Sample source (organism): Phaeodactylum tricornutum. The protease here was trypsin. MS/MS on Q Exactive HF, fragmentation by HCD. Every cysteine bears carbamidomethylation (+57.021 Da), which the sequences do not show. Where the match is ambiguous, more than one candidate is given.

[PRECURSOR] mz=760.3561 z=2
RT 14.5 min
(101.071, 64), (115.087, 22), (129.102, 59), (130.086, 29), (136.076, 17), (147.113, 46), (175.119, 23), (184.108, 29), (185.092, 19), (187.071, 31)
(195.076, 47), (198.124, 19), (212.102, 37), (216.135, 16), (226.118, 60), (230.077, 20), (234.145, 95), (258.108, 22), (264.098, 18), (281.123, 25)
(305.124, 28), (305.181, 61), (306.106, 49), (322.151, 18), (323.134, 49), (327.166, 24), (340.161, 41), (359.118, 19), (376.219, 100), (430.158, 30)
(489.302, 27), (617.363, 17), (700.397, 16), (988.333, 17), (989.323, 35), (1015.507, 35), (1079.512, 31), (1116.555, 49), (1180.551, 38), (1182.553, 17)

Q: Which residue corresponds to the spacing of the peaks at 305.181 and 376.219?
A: The observed gap, 71.038, agrees with the residue mass of alanine (A), 71.037.

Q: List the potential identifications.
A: NPQTGEEM[+15.9949]QIAASK - 99%

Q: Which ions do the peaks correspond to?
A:
* 101.071 = imm. Q
* 129.102 = y1-H2O
* 130.086 = y1-NH3
* 147.113 = y1
* 184.108 = a2
* 187.071 = int GE
* 195.076 = b2-NH3
* 198.124 = int PQ-CO
* 212.102 = b2
* 216.135 = y2-H2O
* 226.118 = int PQ
* 234.145 = y2
* 305.181 = y3
* 322.151 = b3-H2O
* 323.134 = b3-NH3
* 327.166 = int PQT
* 340.161 = b3
* 376.219 = y4
* 489.302 = y5
* 617.363 = y6
* 700.397 = y7-CH4SO
* 1015.507 = y10-CH4SO
* 1079.512 = y10
* 1116.555 = y11-CH4SO
* 1180.551 = y11

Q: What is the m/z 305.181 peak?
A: m/z 305.181 is due to y3, that is, the last 3 residues (ASK), charge 1+.

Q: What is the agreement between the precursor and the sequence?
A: The calculated value is m/z 760.3565, and the resulting error is -0.5 ppm.

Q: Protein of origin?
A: Uncharacterized protein (PTTT1_LOCUS31731, A0A8J9T6X2), residues 60 to 73.